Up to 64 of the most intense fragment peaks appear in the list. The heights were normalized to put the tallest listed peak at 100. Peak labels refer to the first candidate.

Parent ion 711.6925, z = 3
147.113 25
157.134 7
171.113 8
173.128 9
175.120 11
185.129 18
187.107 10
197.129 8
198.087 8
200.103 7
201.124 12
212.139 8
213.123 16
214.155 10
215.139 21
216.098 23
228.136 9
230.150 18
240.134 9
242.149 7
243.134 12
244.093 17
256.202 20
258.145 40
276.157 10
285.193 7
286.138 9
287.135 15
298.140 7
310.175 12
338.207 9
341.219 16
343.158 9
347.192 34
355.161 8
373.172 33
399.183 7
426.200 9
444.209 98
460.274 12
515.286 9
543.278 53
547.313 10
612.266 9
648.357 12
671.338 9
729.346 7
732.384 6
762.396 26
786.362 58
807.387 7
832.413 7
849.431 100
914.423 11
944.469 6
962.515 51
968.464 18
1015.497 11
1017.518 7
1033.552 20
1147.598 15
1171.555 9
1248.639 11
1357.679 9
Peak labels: y1 147.11 | int(AL-CO) 157.13 | int(AV) 171.11 | int(VT-CO) 173.13 | int(AL) 185.13 | int(TN-H2O) 198.09 | int(VT) 201.12 | int(TN) 216.10 | int(VQ) 228.14 | a2 230.15 | b2-H2O 240.13 | int(QD) 244.09 | b2 258.15 | y2 276.16 | int(DAV) 286.14 | int(TNA) 287.14 | int(VQD) 343.16 | y3 347.19 | b3-H2O 355.16 | b3 373.17 | b4-H2O 426.20 | b4 444.21 | y4 460.27 | a5 515.29 | b5 543.28 | y5 547.31 | y6 648.36 | b6 671.34 | y7 762.40 | b7 786.36 | y8 849.43 | y9 962.52 | b9-H2O 968.46 | y10 1033.55 | y11 1147.60 | b11 1171.56 | y12 1248.64
Peptide call: [Carbamidomethyl]-VTDAVQDVTNALSNTSIAEK (90%)
Chemical formula: C88H149N25O36 | Calculated monoisotopic mass: 2132.0597 Da | Precursor error: -1.9 ppm | Matched intensity: 76% | Bonds covered: 18 of 19 | From protein: RRM domain-containing protein (BJF96_g2511, A0A2J8FCL4) | Residues: 8-27 | Species: Verticillium dahliae

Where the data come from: Sampled organism(s): Verticillium dahliae JR2. Sample details: strain: JR2; material: mycelium; medium: potato dextrose medium; time: 5 days growth; extract: GFP-Trap pull-down eluate. The sample was digested using trypsin. Data were collected on Q Exactive HF. The peak lists were processed by MaxQuant, which moves fragments of known charge to their 1+ m/z.